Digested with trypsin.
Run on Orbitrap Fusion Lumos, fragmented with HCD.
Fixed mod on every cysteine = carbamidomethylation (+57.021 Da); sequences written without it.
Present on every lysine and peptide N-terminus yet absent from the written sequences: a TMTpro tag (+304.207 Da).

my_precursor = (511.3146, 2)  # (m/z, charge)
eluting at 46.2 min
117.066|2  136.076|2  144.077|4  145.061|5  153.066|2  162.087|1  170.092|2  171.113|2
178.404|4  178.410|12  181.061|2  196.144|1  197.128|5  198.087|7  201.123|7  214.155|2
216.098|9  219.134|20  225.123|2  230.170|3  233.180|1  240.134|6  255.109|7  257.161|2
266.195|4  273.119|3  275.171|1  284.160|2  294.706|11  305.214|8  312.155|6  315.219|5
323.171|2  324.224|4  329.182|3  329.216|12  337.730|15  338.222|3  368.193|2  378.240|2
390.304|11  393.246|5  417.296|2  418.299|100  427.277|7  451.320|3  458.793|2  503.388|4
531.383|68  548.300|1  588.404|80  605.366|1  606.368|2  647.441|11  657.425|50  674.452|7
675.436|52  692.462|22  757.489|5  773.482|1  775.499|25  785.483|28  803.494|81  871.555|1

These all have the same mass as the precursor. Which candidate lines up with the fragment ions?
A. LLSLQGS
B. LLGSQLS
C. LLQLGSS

Choice B, LLGSQLS. Ion matches (b and y): 2 for A, 6 for B and 2 for C.

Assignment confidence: 0.95
Peak labels:
GS-CO internal: 117.066
GS internal: 145.061
LG internal: 171.113
SQ-H2O internal: 198.087
y2-H2O+: 201.123
SQ internal: 216.098
y2+: 219.134
GSQ-H2O internal: 255.109
GSQ internal: 273.119
tag ion: 305.214
y3-H2O+: 329.182
a1+: 390.304
b1+: 418.299
a2+: 503.388
b2+: 531.383
b3+: 588.404
a4+: 647.441
b4-H2O+: 657.425
b4+: 675.436
a5+: 775.499
b5-H2O+: 785.483
b5+: 803.494